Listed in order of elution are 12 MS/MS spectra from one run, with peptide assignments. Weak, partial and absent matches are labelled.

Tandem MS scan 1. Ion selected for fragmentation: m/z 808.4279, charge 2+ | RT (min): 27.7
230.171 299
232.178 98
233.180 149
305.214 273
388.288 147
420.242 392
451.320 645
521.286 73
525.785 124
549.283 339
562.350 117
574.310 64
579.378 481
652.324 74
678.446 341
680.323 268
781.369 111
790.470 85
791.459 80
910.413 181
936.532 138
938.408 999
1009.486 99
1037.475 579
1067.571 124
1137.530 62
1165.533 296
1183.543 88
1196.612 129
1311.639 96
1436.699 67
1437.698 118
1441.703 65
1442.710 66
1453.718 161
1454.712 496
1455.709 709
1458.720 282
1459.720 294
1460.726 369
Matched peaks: y(1)+ +K[TMTpro] = 451.320; y(2)+ +Q = 579.378; y(3)+ +V = 678.446; y(5)+ +EE = 936.532; y(6)+ +M = 1067.571; y(7)+ +E = 1196.612; b(1)+ +[TMTpro]-D = 420.242; b(2)+ +E = 549.283; b(3)+ +M = 680.323; b(5)+ +EE = 938.408; b(6)+ +V = 1037.475; b(7)+ +Q = 1165.533; y(2)-NH3+ = 562.350; a(2)+ = 521.286; a(3)+ = 652.324; a(5)+ = 910.413; a(6)+ = 1009.486; whole tag = 305.214
Ranking:
#1 [TMTpro]-DEMEEVQK[TMTpro], confident, 99%
Modifications: a TMTpro tag on the N-terminus and a TMTpro tag on K8
Precursor error: -0.5 ppm
Share of listed intensity explained: 58%
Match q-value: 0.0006
Taxon: Homo sapiens
Order not fixed by the main ion series: none

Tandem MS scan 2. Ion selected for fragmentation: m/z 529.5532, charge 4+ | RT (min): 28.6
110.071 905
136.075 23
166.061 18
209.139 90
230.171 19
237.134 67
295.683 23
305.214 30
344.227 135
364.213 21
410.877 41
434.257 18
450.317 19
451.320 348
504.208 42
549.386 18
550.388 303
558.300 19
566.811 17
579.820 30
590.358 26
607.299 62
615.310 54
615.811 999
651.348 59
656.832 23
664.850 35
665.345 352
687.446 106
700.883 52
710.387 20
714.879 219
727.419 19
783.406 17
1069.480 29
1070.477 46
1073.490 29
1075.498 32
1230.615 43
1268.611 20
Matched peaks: y(1)+ +K[TMTpro] = 451.320; y(2)+ +V = 550.388; y(3)+ +H = 687.446; y(3)++ = 344.227; b(1)+ +[TMTpro]-E = 434.257; b(2)+ +R = 590.358; b(2)++ = 295.683; b(3)+ +H = 727.419; b(3)++ = 364.213; b(7)++ = 558.300; b(8)+ +D = 1230.615; b(8)++ = 615.811; b(8)+++ = 410.877; b(9)++ +V = 665.345; b(10)++ +V = 714.879; b(11)++ +H = 783.406; b(3)-NH3+ = 710.387; b(8)-NH3++ = 607.299; b(9)-NH3++ = 656.832; int(VH-CO) = 209.139; int(VH) = 237.134; int(PGSFD) = 504.208; imm. H = 110.071; whole tag = 305.214
Ranking:
#1 [TMTpro]-ERHPGSFDVVHVK[TMTpro], confident, 99%
Modifications: a TMTpro tag on the N-terminus and a TMTpro tag on K13
Precursor error: -2.1 ppm
Share of listed intensity explained: 89%
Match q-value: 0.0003
Order not fixed by the main ion series: P4-F7

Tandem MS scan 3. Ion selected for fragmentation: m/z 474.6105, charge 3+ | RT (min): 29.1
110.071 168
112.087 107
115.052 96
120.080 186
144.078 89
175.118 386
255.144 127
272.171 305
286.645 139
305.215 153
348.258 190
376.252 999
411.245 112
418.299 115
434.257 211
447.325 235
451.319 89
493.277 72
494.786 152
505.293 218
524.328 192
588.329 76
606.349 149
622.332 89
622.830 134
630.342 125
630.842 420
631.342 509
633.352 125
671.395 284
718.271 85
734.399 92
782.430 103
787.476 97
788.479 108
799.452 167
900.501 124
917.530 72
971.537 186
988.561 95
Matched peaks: y(1)+ +R = 175.118; y(2)+ +P = 272.171; y(7)+ = 917.530; y(8)+ +A = 988.561; y(8)++ = 494.786; b(1)+ +[TMTpro]-E = 434.257; b(2)+ +A = 505.293; b(4)+ +TQ = 734.399; y(2)-NH3+ = 255.144; y(3)-NH3+ = 411.245; y(4)-NH3+ = 524.328; y(5)-NH3+ = 671.395; y(6)-NH3+ = 799.452; y(7)-NH3+ = 900.501; y(8)-NH3+ = 971.537; b(3)-H2O+ = 588.329; imm. R-NH3 = 112.087; imm. F = 120.080; whole tag = 305.215
Ranking:
#1 [TMTpro]-EATQFLRPR, confident, 99%
Modifications: a TMTpro tag on the N-terminus
Precursor error: -1.0 ppm
Share of listed intensity explained: 44%
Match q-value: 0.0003
Taxon: Homo sapiens
Order not fixed by the main ion series: T3-Q4, F5-R7

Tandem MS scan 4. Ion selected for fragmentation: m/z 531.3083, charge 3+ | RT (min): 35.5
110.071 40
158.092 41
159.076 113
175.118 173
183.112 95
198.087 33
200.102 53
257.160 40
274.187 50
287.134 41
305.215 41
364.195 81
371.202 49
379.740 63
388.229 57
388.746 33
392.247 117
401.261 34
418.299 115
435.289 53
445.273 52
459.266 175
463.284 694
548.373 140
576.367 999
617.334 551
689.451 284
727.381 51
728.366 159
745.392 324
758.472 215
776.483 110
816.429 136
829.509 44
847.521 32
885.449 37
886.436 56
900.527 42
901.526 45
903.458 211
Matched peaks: y(1)+ +R = 175.118; y(2)+ +V = 274.187; y(3)+ +N = 388.229; y(4)+ +A = 459.266; y(6)+ +SA = 617.334; y(7)+ +Q = 745.392; y(8)+ +A = 816.429; y(9)+ +S = 903.458; b(1)+ +[TMTpro]-S = 392.247; b(2)+ +A = 463.284; b(3)+ +I = 576.367; b(4)+ +L = 689.451; b(5)+ +S = 776.483; b(6)+ +A = 847.521; y(1)-NH3+ = 158.092; y(2)-NH3+ = 257.160; y(3)-NH3+ = 371.202; y(7)-H2O+ = 727.381; y(7)-NH3+ = 728.366; y(7)-H2O++ = 364.195; y(9)-H2O+ = 885.449; y(9)-NH3+ = 886.436; b(2)-H2O+ = 445.273; b(5)-H2O+ = 758.472; b(6)-H2O+ = 829.509; a(2)+ = 435.289; a(3)+ = 548.373; int(SA) = 159.076; int(AQ) = 200.102; int(SAQ) = 287.134; whole tag = 305.215
Ranking:
#1 [TMTpro]-SAILSAQSAANVR, confident, 99%
Modifications: a TMTpro tag on the N-terminus
Precursor error: +1.0 ppm
Share of listed intensity explained: 91%
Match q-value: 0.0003
Taxon: Homo sapiens
Order not fixed by the main ion series: S8-A9

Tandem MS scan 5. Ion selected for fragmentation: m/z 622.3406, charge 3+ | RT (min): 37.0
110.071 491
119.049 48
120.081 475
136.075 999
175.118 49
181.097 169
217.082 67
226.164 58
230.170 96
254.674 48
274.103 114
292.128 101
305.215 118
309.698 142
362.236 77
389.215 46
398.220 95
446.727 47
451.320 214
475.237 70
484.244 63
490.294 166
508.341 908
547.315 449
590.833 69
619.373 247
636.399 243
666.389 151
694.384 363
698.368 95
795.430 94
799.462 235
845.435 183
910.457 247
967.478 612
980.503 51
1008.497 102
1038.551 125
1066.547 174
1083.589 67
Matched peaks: y(1)+ +K[TMTpro] = 451.320; y(1)++ = 226.164; y(2)+ +G = 508.341; y(2)++ = 254.674; y(3)+ +Q = 636.399; y(4)+ +Y = 799.462; b(1)+ +[TMTpro]-G = 362.236; b(2)+ +Q = 490.294; b(3)+ +G = 547.315; b(4)+ +F = 694.384; b(5)+ +T = 795.430; b(6)+ +D = 910.457; b(7)+ +G = 967.478; b(8)+ +V = 1066.547; y(3)-NH3+ = 619.373; a(4)+ = 666.389; a(8)+ = 1038.551; int(TD) = 217.082; int(TDG) = 274.103; int(YQ) = 292.128; imm. F = 120.081; imm. Y = 136.075; whole tag = 305.215
Ranking:
#1 [TMTpro]-GQGFTDGVYQGK[TMTpro], confident, 99%
Modifications: a TMTpro tag on the N-terminus and a TMTpro tag on K12
Precursor error: +1.3 ppm
Share of listed intensity explained: 77%
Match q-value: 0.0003
Taxon: Homo sapiens
Order not fixed by the main ion series: none

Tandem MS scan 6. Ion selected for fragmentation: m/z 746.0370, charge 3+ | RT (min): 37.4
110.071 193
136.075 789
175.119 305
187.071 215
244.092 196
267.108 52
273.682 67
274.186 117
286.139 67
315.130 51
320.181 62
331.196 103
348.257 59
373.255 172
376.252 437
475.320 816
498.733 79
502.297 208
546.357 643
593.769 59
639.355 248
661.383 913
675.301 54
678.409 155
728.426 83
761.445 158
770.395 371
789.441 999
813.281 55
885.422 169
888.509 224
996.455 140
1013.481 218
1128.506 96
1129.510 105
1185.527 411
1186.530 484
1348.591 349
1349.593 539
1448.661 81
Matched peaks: y(1)+ +R = 175.119; y(2)+ +V = 274.186; y(3)+ +V = 373.255; y(4)+ +E = 502.297; y(5)+ +H = 639.355; y(5)++ = 320.181; y(6)+ +M = 770.395; y(7)+ +D = 885.422; y(8)+ +Q = 1013.481; y(9)+ +D = 1128.506; y(10)+ +G = 1185.527; y(11)+ +Y = 1348.591; b(1)+ +[TMTpro]-A = 376.252; b(2)+ +V = 475.320; b(3)+ +A = 546.357; b(4)+ +D = 661.383; b(5)+ +Q = 789.441; b(6)+ +V = 888.509; y(8)-NH3+ = 996.455; y(8)-NH3++ = 498.733; a(1)+ = 348.257; a(5)+ = 761.445; int(AD) = 187.071; int(DQ) = 244.092; int(HE) = 267.108; int(VAD) = 286.139; int(ADQ) = 315.130; imm. H = 110.071; imm. Y = 136.075; y(9)+ isotope = 1129.510; y(10)+ isotope = 1186.530; y(11)+ isotope = 1349.593
Ranking:
#1 [TMTpro]-AVADQVYGDQDMHEVVR, confident, 99%
Modifications: a TMTpro tag on the N-terminus
Precursor error: -1.0 ppm
Share of listed intensity explained: 94%
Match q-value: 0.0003
Taxon: Homo sapiens
Order not fixed by the main ion series: none

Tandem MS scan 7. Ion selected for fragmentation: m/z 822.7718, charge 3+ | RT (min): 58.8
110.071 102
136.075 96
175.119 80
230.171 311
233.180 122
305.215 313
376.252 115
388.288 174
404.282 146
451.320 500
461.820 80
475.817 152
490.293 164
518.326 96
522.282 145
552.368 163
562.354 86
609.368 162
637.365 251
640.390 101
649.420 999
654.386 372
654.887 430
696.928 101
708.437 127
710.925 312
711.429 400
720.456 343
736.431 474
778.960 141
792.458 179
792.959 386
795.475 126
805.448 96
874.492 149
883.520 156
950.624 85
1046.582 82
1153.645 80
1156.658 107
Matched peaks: y(1)+ +K[TMTpro] = 451.320; b(6)++ = 522.282; y(2)-H2O+ = 562.354; imm. H = 110.071; whole tag = 305.215
Ranking:
#1 [TMTpro]-HSLC[Carbamidomethyl]LQMQVEELNEK[TMTpro], tentative, 60%
Likely also present: [TMTpro]-VNK[TMTpro]PMELYYAPTK[TMTpro]/3 at m/z 822.81, with b(2)+ = 518.326; y(2)+ = 552.368; y(3)+ = 649.420; y(4)+ = 720.456; y(5)+ = 883.520; b(3)+ = 950.624; y(6)+ = 1046.582

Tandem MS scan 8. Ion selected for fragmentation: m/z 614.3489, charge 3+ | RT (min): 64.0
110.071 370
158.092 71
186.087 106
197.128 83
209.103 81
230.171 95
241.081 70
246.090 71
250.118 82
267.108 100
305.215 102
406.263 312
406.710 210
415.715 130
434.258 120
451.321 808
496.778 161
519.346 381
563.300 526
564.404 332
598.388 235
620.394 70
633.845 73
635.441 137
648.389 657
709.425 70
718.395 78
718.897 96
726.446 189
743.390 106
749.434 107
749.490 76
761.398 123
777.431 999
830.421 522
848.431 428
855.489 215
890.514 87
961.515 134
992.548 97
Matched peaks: y(1)+ +K[TMTpro] = 451.321; y(2)+ +I = 564.404; y(3)+ +A = 635.441; y(4)+ +N = 749.490; b(1)+ +[TMTpro]-E = 434.258; b(2)+ +E = 563.300; b(4)+ +PT = 761.398; b(5)+ +S = 848.431; b(6)+ +I = 961.515; b(4)-H2O+ = 743.390; b(5)-H2O+ = 830.421; a(1)+ = 406.263; int(NA-CO) = 158.092; int(NA) = 186.087; int(MN) = 246.090; whole tag = 305.215
Ranking:
#1 [TMTpro]-EEPTSIMNAIK[TMTpro], confident, 99%
Modifications: a TMTpro tag on the N-terminus and a TMTpro tag on K11
Precursor error: -0.7 ppm
Share of listed intensity explained: 46%
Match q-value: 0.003
Taxon: Homo sapiens
Order not fixed by the main ion series: P3-T4

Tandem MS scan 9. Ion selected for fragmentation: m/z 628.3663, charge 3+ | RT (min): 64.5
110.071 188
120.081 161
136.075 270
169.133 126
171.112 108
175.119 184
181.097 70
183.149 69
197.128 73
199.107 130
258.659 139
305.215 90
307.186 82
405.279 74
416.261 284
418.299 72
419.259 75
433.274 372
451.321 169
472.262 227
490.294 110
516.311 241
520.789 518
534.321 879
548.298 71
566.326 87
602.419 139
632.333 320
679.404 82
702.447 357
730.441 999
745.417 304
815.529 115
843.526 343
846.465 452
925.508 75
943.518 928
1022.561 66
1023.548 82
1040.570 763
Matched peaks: y(1)+ +R = 175.119; y(3)+ +QI = 416.261; y(5)+ +TD = 632.333; y(6)+ +I = 745.417; y(7)+ +T = 846.465; y(8)+ +P = 943.518; y(8)++ = 472.262; y(9)+ +P = 1040.570; y(9)++ = 520.789; b(1)+ +[TMTpro]-Q = 433.274; b(2)+ +T = 534.321; b(4)+ +PV = 730.441; b(5)+ +L = 843.526; y(8)-H2O+ = 925.508; y(9)-H2O+ = 1022.561; y(9)-NH3+ = 1023.548; b(2)-H2O+ = 516.311; a(1)+ = 405.279; a(4)+ = 702.447; a(5)+ = 815.529; int(PV-CO) = 169.133; int(TP-CO) = 171.112; int(TP-H2O) = 181.097; int(PV) = 197.128; int(TP) = 199.107; whole tag = 305.215
Ranking:
#1 [TMTpro]-QTPVLPPTITDQIR, confident, 99%
Modifications: a TMTpro tag on the N-terminus
Precursor error: -4.1 ppm
Share of listed intensity explained: 83%
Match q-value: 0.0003
Taxon: Homo sapiens
Order not fixed by the main ion series: P3-V4, T10-D11, Q12-I13

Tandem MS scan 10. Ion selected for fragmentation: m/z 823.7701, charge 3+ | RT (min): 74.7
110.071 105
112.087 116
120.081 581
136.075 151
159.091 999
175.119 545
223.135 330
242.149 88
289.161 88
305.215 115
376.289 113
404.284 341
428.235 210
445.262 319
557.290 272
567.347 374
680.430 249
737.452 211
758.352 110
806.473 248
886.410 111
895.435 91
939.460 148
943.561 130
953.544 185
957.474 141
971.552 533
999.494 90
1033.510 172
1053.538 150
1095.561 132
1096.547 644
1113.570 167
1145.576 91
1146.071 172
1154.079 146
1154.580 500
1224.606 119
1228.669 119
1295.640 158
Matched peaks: y(1)+ +R = 175.119; y(3)+ +NR = 445.262; y(3)++ = 223.135; y(9)+ = 1113.570; y(9)++ = 557.290; y(15)++ = 895.435; y(17)++ +YI = 1033.510; b(1)+ +[TMTpro]-V = 404.284; b(2)+ +Y = 567.347; b(3)+ +I = 680.430; b(4)+ +G = 737.452; b(6)+ +SF = 971.552; b(8)+ +WA = 1228.669; y(3)-NH3+ = 428.235; y(6)-NH3+ = 758.352; y(7)-NH3+ = 886.410; y(8)-NH3+ = 999.494; y(9)-H2O+ = 1095.561; y(9)-NH3+ = 1096.547; y(10)-NH3+ = 1224.606; y(11)-NH3+ = 1295.640; b(5)-H2O+ = 806.473; b(6)-H2O+ = 953.544; a(1)+ = 376.289; a(6)+ = 943.561; int(LQ) = 242.149; imm. R-NH3 = 112.087; imm. F = 120.081; imm. Y = 136.075; imm. W = 159.091; whole tag = 305.215
Ranking:
#1 [TMTpro]-VYIGSFWAQPLQNTDNRR, confident, 99%
Modifications: a TMTpro tag on the N-terminus
Precursor error: -0.0 ppm
Share of listed intensity explained: 84%
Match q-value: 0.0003
Taxon: Homo sapiens
Order not fixed by the main ion series: S5-F6, W7-A8, P10-D15, N16-R17

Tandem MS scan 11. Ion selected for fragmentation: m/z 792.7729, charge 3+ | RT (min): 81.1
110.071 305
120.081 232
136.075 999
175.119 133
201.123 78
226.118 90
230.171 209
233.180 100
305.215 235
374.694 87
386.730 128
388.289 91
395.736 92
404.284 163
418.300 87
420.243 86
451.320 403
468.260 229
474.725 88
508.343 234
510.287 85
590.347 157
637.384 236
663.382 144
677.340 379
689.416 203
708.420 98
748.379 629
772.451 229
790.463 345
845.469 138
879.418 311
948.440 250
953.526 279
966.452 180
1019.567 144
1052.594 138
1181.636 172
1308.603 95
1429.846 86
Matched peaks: y(1)+ +K[TMTpro] = 451.320; y(6)+ = 953.526; b(6)+ = 1052.594; b(7)+ +E = 1181.636; y(6)-H2O++ = 468.260; imm. F = 120.081; imm. Y = 136.075
Ranking:
#1 [TMTpro]-IDSYLREIEGSFPNK[TMTpro], fairly confident, 90%
Modifications: a TMTpro tag on the N-terminus and a TMTpro tag on K15
Precursor error: -0.6 ppm
Share of listed intensity explained: 29%
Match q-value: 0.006
Taxon: Homo sapiens
Order not fixed by the main ion series: I1-R6, I8-E9, G10-N14

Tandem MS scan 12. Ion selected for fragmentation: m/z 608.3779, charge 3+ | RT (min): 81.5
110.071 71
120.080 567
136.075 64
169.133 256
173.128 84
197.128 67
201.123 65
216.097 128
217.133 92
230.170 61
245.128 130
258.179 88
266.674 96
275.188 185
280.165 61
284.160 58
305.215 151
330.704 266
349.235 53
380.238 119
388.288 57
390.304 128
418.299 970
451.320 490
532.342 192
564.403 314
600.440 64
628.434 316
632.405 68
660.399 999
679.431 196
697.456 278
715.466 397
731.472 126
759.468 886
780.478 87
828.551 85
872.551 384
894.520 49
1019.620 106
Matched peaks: y(1)+ +K[TMTpro] = 451.320; y(2)+ +L = 564.403; y(3)+ +D = 679.431; y(4)+ +T = 780.478; y(5)+ +N = 894.520; b(1)+ +[TMTpro]-L = 418.299; b(3)+ +PI = 628.434; b(4)+ +S = 715.466; b(5)+ +L = 828.551; b(4)-H2O+ = 697.456; a(1)+ = 390.304; a(3)+ = 600.440; whole tag = 305.215
Ranking:
#1 [TMTpro]-LPISLTNTDLK[TMTpro], confident, 99%
Modifications: a TMTpro tag on the N-terminus and a TMTpro tag on K11
Precursor error: +3.2 ppm
Share of listed intensity explained: 40%
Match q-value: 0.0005
Taxon: Homo sapiens
Order not fixed by the main ion series: P2-I3

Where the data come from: Sample species: Homo sapiens. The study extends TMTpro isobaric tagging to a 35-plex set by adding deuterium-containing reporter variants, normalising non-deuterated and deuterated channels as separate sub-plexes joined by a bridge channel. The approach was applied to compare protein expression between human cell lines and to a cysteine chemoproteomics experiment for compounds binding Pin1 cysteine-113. Sample details: material: cells. Proteolytic enzyme: trypsin. Peptides were fragmented with HCD.